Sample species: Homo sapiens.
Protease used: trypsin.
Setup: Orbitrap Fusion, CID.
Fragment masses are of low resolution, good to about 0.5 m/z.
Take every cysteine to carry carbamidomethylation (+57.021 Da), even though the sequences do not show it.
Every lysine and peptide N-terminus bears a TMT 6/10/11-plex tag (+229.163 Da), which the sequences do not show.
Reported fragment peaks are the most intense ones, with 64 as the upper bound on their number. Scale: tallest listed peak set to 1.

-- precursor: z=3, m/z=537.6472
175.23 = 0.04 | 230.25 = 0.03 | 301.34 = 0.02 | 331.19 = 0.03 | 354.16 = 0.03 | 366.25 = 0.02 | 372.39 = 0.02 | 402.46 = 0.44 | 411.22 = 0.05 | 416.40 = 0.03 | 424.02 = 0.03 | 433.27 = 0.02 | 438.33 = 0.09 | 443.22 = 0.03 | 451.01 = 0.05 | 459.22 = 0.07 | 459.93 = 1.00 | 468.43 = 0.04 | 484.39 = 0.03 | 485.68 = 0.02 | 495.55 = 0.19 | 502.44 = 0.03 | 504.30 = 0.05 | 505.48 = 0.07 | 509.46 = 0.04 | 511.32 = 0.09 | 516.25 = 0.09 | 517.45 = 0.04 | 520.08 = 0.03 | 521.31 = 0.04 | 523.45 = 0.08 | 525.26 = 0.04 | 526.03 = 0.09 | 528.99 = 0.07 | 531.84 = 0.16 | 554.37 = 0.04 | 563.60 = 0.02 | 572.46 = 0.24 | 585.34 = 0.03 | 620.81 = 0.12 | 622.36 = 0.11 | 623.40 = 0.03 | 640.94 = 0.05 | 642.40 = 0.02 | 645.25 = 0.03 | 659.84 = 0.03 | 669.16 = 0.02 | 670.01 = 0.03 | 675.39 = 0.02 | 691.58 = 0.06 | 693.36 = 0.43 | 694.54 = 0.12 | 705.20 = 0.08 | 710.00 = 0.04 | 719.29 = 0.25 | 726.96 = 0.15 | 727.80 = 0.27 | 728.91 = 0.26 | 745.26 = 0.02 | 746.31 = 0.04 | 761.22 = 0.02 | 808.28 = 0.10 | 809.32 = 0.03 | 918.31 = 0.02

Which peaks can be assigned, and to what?
175.23 -> y1+; 525.26 -> y5+; 622.36 -> y6+; 693.36 -> y7+; 808.28 -> y8+; 640.94 -> y10++; 331.19 -> b1+; 402.46 -> b3++; 459.93 -> b4++; 495.55 -> b5++; 572.46 -> b7++; 620.81 -> b8++; 719.29 -> b10++; 531.84 -> p-H2O+++; 623.40 -> y6+ 13C; 694.54 -> y7+ 13C; 809.32 -> y8+ 13C

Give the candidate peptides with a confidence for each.
TKDDAPGPPVR
Match probability: 99%

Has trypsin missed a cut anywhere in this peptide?
1 in total, after K2.

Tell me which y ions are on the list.
y1, y5, y6, y7, y8 and y10.

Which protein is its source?
Protein sidekick-1 (SDK1, Q7Z5N4), residues 1373 to 1383.

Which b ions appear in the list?
b1, b3, b4, b5, b7, b8 and b10.